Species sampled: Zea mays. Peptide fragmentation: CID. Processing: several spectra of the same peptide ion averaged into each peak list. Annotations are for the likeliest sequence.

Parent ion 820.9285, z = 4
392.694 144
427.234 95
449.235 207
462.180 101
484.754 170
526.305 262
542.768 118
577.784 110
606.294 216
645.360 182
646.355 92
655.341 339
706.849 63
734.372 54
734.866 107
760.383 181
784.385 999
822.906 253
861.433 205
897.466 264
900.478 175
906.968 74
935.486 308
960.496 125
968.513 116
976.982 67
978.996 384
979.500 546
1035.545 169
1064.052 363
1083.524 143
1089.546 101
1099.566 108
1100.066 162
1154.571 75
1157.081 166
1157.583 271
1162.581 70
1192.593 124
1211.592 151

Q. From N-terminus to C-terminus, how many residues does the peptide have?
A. 32 residues.

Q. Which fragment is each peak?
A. [(645.360, "y6+"), (760.383, "y7+ +D"), (861.433, "y8+ +T"), (960.496, "y9+ +V"), (1089.546, "y10+ +E"), (734.372, "y13++ +HQL"), (906.968, "y16++ +VVF"), (935.486, "y17++ +G"), (978.996, "y18++ +S"), (1035.545, "y19++ +L"), (1064.052, "y20++ +G"), (1099.566, "y21++ +A"), (1157.081, "y22++ +D"), (1192.593, "y23++ +A"), (427.234, "b5+"), (526.305, "b6+ +V"), (655.341, "b7+ +E"), (784.385, "b8+ +E"), (392.694, "b8++"), (897.466, "b9+ +L"), (449.235, "b9++"), (968.513, "b10+ +A"), (484.754, "b10++"), (1083.524, "b11+ +D"), (1154.571, "b12+ +A"), (577.784, "b12++"), (1211.592, "b13+ +G"), (606.294, "b13++"), (734.866, "b16++ +LSG"), (646.355, "y6+ isotope"), (979.500, "y18++ isotope"), (1100.066, "y21++ isotope"), (1157.583, "y22++ isotope")]

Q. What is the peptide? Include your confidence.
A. RGAAAVEELADAGLSGVVFHQLEVTDAQSIAR
Est. probability: 99%

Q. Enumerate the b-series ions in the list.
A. b5, b6, b7, b8, b9, b10, b11, b12, b13 and b16.